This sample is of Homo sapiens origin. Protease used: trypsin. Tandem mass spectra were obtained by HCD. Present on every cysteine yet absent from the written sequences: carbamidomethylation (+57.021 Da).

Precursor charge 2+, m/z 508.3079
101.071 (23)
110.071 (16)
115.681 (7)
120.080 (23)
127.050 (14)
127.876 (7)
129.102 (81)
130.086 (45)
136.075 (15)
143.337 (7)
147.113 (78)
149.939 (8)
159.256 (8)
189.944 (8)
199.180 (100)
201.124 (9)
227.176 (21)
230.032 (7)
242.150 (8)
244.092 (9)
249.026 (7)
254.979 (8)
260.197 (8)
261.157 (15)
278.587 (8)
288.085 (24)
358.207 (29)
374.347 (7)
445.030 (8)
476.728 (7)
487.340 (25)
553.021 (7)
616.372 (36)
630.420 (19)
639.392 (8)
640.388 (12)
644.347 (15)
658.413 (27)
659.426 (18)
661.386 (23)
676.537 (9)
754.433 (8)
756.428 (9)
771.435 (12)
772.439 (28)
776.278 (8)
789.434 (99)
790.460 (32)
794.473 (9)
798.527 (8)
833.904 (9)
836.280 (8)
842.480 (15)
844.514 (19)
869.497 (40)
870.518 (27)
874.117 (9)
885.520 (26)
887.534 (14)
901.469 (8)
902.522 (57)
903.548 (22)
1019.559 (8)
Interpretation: LLQRFPNK
Certainty: confident
Mods: none | Formula: C47H78N14O11 | Theoretical neutral mass: 1014.5974 Da | Share of listed intensity explained: 54% | Bonds covered: 6 of 7 | Source protein: Small ribosomal subunit protein mS37 (CHCHD1, Q96BP2) | Location: 107-114 | Protein's organism: Homo sapiens | Neutral mass: 1014.601 Da | Stretches of unproven order: R4-F5
Ion assignments: y1 (147.11); y2 (261.16); y3 (358.21); y5 (661.39); y6 (789.43); y7 (902.52); b2 (227.18); b5 (658.41); b7 (869.50); y1-H2O (129.10); y1-NH3 (130.09); y5-NH3 (644.35); b5-H2O (640.39); a2 (199.18); internal LQ (242.15); Imm-Q (101.07); Imm-F (120.08)